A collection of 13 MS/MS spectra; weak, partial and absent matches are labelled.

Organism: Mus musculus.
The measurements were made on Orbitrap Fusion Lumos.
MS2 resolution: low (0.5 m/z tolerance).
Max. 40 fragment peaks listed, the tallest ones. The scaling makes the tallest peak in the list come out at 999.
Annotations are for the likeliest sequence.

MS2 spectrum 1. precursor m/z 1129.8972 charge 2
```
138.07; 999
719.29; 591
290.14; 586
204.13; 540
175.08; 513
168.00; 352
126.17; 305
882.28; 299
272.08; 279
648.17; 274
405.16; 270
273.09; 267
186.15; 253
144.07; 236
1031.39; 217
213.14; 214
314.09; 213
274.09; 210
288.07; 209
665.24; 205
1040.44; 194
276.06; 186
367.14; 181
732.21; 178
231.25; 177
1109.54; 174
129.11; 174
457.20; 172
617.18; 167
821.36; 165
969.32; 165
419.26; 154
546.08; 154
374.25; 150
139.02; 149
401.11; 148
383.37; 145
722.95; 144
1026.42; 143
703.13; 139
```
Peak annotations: [(175.08, "y1 +R"), (290.14, "y2 +D"), (405.16, "y3 +D"), (719.29, "y7"), (882.28, "y8 +Y"), (969.32, "y9 +S"), (1040.44, "y10 +A"), (419.26, "b4"), (272.08, "y2-H2O"), (1109.54, "y11-H3PO4"), (213.14, "b2-H2O"), (314.09, "b3-H2O"), (401.11, "b4-H2O"), (648.17, "y6 or b7")]
Proposed peptides:
  DDTSAASSDSDS(ph)ASYAGADDDR: 55%
  DDTSAASSDS(ph)DSASYAGADDDR: 15%
  DDTSAAS(ph)SDSDSASYAGADDDR: 15%
  DDTSAASS(ph)DSDSASYAGADDDR: 10%

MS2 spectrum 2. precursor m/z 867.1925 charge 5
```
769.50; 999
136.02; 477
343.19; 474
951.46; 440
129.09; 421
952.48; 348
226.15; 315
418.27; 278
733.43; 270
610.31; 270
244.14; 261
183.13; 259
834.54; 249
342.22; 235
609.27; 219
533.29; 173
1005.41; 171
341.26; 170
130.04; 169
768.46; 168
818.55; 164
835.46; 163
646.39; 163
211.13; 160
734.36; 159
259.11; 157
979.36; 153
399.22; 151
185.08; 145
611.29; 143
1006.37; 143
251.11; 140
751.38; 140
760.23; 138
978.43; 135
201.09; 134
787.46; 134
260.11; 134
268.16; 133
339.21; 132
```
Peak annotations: nothing assigned
Proposed peptides: unidentified

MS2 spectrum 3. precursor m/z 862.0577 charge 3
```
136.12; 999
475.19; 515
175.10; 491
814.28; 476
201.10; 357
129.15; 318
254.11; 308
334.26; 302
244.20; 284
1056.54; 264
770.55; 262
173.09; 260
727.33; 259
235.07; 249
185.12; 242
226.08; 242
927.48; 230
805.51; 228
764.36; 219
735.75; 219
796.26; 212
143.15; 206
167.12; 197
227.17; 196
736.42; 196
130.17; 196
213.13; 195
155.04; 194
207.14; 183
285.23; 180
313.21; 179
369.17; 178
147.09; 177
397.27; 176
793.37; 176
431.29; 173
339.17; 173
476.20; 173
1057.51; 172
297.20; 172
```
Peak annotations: nothing assigned
Proposed peptides: no reliable match

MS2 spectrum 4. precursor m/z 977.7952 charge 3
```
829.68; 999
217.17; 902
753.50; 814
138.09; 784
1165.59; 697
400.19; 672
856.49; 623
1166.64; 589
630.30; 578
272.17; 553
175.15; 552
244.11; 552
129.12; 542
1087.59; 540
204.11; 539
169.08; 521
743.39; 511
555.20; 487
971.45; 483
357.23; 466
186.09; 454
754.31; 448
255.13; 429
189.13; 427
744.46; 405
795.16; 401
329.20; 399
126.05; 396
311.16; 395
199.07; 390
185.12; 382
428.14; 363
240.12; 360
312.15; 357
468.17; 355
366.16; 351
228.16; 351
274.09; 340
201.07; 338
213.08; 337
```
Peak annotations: nothing assigned
Proposed peptides: no peptide assigned

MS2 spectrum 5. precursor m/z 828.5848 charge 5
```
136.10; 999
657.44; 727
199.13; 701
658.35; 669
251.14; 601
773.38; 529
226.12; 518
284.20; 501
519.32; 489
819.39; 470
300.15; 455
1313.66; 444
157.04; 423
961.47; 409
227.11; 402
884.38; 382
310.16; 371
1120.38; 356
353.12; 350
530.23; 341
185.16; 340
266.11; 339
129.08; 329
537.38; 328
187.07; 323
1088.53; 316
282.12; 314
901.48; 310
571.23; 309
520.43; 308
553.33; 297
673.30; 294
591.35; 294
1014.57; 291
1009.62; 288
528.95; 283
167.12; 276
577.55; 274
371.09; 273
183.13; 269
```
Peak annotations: nothing assigned
Proposed peptides: no reliable match

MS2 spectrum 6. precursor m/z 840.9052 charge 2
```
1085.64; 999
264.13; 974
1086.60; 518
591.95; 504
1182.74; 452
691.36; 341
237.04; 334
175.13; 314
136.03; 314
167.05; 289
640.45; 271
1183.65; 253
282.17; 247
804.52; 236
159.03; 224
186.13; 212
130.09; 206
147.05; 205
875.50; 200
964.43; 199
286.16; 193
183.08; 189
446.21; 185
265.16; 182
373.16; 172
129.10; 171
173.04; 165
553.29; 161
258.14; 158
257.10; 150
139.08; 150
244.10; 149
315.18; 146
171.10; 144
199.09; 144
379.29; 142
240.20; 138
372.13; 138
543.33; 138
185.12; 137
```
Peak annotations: [(175.13, "y1 +R"), (446.21, "y4 +SPS"), (691.36, "y7 +GTS"), (804.52, "y8 +I"), (875.50, "y9 +A"), (1085.64, "y11 +PL"), (543.33, "y11++"), (1182.74, "y12 +P"), (591.95, "y12++"), (640.45, "y13++ +P"), (315.18, "b2 +FS(ph)"), (244.10, "y2-H2O"), (1086.60, "y11 13C"), (1183.65, "y12 13C")]
Proposed peptides:
  FS(ph)SPPPLAIGTSSPSR: 60%
  FSS(ph)PPPLAIGTSSPSR: 35%

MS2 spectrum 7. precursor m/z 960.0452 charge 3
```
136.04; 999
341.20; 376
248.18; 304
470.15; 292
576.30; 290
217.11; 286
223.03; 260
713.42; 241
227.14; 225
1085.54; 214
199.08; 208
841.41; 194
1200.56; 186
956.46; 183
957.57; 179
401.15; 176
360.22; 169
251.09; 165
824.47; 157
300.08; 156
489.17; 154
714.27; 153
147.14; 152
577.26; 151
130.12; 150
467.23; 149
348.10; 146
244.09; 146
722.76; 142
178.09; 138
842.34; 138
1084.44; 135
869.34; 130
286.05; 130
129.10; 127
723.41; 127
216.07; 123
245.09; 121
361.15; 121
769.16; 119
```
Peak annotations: [(147.14, "y1 +K"), (248.18, "y2 +T"), (489.17, "y4 +QI"), (576.30, "y5 +S"), (713.42, "y6 +H"), (841.41, "y7 +Q"), (956.46, "y8 +D"), (1085.54, "y9 +E"), (1200.56, "y10 +D"), (722.76, "y12++ +PF"), (251.09, "b2 +YS"), (467.23, "b4 +DT"), (129.10, "y1-H2O"), (130.12, "y1-NH3"), (824.47, "y7-NH3"), (348.10, "b3-H2O"), (223.03, "a2"), (136.04, "imm(Y)")]
Proposed peptides:
  YSDTTDS(ph)DPENEPFDEDQHSQITK: 45%
  YSDTT(ph)DSDPENEPFDEDQHSQITK: 25%
  YSDT(ph)TDSDPENEPFDEDQHSQITK: 15%
  YS(ph)DTTDSDPENEPFDEDQHSQITK: 5%

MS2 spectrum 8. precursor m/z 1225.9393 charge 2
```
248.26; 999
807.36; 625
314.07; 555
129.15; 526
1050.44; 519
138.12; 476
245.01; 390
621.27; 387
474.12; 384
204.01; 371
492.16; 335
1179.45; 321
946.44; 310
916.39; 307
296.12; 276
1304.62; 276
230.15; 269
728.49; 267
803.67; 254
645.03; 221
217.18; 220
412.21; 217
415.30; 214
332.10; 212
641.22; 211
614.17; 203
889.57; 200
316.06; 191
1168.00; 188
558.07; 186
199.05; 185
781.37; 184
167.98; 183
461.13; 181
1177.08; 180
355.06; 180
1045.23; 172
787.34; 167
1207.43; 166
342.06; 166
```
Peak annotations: [(248.26, "y2 +TK"), (492.16, "y4 +ED"), (621.27, "y5 +E"), (807.36, "y7 +GE"), (1050.44, "y10 +GGE"), (1179.45, "y11 +E"), (245.01, "b2 +DE"), (332.10, "b3 +S"), (461.13, "b4 +E"), (129.15, "y1-H2O"), (230.15, "y2-H2O"), (889.57, "y16-H3PO4++"), (314.07, "b3-H2O"), (558.07, "b5-H2O"), (787.34, "b7-H3PO4"), (916.39, "b8-H3PO4"), (217.18, "a2"), (1177.08, "p-H3PO4++")]
Proposed peptides:
  DESEDT(ph)KEEEEGGEGEEEDTK: 85%
  DES(ph)EDTKEEEEGGEGEEEDTK: 10%
Order taken from the database: D1-E2, D5-E10, G12-E14, G15-E16, E18-D19, T20-K21

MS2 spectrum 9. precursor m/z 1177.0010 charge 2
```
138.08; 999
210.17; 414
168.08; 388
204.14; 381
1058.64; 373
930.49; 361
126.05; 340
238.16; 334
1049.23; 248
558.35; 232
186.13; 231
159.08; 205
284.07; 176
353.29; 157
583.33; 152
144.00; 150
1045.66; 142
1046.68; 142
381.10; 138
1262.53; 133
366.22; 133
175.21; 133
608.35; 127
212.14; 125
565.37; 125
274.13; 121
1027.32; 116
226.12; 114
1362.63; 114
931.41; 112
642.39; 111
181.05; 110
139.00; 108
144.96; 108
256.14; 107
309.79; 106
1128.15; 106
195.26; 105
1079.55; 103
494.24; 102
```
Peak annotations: nothing assigned
Proposed peptides: no confident match

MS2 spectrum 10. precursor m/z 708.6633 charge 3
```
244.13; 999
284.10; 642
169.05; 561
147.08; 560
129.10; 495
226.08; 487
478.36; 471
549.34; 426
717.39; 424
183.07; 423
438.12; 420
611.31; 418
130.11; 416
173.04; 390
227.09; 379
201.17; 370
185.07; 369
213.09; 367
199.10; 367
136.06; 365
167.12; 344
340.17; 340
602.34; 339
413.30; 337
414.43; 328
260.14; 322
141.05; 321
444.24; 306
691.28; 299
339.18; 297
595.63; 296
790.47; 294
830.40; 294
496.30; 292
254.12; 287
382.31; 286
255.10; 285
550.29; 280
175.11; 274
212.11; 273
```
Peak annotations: nothing assigned
Proposed peptides: not identified

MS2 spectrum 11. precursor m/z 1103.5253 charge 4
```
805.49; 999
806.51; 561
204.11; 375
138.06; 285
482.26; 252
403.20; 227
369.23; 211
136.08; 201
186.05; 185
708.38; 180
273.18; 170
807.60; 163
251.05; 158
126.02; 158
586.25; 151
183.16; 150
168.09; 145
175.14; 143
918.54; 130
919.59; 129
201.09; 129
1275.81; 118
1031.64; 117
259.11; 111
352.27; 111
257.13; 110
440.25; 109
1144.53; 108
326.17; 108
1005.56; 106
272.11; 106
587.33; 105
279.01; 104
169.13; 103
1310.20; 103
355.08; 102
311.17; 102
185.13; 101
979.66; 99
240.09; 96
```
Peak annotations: nothing assigned
Proposed peptides: not identified

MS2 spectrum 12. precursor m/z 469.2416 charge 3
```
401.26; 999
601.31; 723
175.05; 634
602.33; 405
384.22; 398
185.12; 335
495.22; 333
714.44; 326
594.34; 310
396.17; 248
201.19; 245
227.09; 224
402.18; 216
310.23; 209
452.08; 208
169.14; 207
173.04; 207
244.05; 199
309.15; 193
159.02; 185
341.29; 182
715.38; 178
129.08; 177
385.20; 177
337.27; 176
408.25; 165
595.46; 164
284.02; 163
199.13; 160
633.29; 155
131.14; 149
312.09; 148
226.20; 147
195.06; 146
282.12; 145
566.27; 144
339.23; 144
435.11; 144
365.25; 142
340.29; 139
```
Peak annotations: [(175.05, "y1 +R"), (401.26, "y3 +PE"), (201.19, "y3++"), (601.31, "y5 +SI"), (714.44, "y6 +I"), (159.02, "b2 +SA"), (384.22, "y3-NH3"), (396.17, "b5-H3PO4"), (495.22, "b6-H3PO4"), (594.34, "b7-H3PO4"), (131.14, "a2"), (402.18, "y3 13C"), (715.38, "y6 13C")]
Proposed peptides:
  SAAS(ph)PVVISIPER: 90%
  S(ph)AASPVVISIPER: 10%
Order taken from the database: S1-A2, A3-V7, S9-I10, P11-E12

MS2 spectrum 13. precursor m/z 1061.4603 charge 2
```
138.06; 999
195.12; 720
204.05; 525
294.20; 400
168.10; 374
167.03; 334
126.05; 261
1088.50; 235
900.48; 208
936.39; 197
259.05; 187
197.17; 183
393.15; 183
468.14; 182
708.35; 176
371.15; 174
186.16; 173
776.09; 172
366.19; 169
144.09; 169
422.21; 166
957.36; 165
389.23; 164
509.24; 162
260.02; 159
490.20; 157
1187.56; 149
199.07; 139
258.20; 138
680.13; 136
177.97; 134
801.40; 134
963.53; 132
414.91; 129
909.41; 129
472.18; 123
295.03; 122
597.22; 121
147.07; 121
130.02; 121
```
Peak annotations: [(147.07, "y1 +K"), (389.23, "y3 +EL"), (490.20, "y4 +T"), (195.12, "b2 +GH"), (294.20, "b3 +V"), (422.21, "b4 +Q"), (509.24, "b5 +S"), (708.35, "b7 +AQ"), (936.39, "b9 +EV"), (130.02, "y1-NH3"), (371.15, "y3-H2O"), (472.18, "y4-H2O"), (900.48, "y8-H3PO4"), (957.36, "y9-H3PO4"), (1088.50, "y10-H3PO4"), (1187.56, "y11-H3PO4"), (167.03, "a2")]
Proposed peptides:
  GHVQSAQEVMGPES(ph)DTELK: 90%
  GHVQSAQEVMGPESDT(ph)ELK: 10%
Order taken from the database: G1-H2, A6-Q7, E8-V9, M10-D15, E17-L18